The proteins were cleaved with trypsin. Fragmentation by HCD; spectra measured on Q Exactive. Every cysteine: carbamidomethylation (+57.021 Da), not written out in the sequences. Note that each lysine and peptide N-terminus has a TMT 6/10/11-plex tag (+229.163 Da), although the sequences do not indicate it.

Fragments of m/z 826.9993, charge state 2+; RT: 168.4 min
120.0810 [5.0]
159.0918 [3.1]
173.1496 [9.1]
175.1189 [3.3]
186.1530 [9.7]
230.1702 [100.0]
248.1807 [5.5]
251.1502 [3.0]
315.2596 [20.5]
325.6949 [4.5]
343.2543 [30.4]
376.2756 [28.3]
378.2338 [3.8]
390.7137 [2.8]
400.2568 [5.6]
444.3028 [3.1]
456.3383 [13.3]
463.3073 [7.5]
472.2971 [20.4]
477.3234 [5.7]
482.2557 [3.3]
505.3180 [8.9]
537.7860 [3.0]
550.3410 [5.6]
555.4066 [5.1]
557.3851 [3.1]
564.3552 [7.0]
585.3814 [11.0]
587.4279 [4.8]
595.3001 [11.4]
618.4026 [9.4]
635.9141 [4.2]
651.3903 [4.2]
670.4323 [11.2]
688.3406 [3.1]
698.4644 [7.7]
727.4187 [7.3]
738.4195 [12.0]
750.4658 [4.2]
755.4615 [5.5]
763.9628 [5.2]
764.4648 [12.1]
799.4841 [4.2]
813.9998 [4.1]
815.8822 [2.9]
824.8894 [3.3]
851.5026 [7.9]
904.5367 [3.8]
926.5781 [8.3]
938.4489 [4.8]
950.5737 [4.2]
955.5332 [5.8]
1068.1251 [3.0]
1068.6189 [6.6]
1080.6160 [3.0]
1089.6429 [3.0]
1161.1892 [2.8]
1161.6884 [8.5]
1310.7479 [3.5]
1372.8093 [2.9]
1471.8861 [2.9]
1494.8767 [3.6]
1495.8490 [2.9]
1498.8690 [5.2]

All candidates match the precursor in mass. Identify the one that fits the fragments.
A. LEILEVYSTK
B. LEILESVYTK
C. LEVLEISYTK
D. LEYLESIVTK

Choose A, LEILEVYSTK. Ion matches (b and y): 13 for A, 9 for B, 7 for C and 5 for D.

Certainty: confident, 99%
Assignments:
- intact tag, 230.1702
- a1+, 315.2596
- b1+, 343.2543
- y1+, 376.2756
- a2+, 444.3028
- b2+, 472.2971
- y2+, 477.3234
- a3+, 557.3851
- y3+, 564.3552
- b3+, 585.3814
- b4+, 698.4644
- y4+, 727.4187
- b6+, 926.5781
- y6+, 955.5332
- y7+, 1068.6189
- b7+, 1089.6429
- y9+, 1310.7479